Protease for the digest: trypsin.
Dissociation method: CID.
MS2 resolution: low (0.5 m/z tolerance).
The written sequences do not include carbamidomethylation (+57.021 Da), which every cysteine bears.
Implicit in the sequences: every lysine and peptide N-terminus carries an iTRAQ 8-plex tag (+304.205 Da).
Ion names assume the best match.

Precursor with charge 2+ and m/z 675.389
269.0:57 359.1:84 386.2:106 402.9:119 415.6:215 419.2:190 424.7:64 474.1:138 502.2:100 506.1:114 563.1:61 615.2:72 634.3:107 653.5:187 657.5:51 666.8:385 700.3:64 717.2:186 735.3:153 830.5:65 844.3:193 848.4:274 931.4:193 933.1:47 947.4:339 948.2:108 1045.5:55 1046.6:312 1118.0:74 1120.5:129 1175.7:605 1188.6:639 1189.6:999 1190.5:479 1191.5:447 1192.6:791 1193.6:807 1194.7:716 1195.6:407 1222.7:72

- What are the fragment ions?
  402.9 [y3], 502.2 [y4], 615.2 [y5], 359.1 [y6++], 844.3 [y8], 931.4 [y9], 419.2 [b1], 506.1 [b2], 563.1 [b3], 634.3 [b4], 735.3 [b5], 848.4 [b6], 947.4 [b7], 1046.6 [b8], 1175.7 [b9], 717.2 [b5-H2O], 830.5 [b6-H2O]

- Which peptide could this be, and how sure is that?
  NSGATIVVER 0.99

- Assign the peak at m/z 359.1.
  For m/z 359.1, the assignment is y6++: the last 6 residues (TIVVER), charge 2+.